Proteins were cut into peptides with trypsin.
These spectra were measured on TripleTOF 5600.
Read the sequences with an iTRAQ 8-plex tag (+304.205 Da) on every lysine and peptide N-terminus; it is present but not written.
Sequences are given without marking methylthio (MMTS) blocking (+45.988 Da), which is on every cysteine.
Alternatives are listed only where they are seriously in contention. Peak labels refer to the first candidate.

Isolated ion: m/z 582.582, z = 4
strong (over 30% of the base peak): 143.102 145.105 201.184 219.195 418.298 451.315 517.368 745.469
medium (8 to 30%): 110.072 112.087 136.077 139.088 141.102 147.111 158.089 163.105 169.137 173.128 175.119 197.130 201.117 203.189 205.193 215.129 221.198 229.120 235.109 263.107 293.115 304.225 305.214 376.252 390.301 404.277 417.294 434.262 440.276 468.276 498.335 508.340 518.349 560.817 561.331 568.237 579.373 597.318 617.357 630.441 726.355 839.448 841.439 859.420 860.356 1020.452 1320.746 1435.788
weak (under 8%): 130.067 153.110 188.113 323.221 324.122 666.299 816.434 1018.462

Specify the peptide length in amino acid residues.
Its length is 15 residues.

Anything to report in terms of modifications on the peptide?
None.

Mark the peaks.
y1 +K: 451.315
y2 +Q: 579.373
y7++: 560.817
y8++ +I: 617.357
y9 +S: 1320.746
y10 +D: 1435.788
b1 +I: 418.298
b2 +V: 517.368
b3 +I: 630.441
b4 +D: 745.469
a1: 390.301
immonium R-NH3: 112.087

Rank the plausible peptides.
{"IVIDFDSINSRPSQK": "99%"}

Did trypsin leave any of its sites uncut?
No site was missed.

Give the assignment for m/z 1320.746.
The peak at m/z 1320.746 is assigned to y9, which represents the last 9 residues (SINSRPSQK), charge 1+.

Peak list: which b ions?
b1, b2, b3 and b4.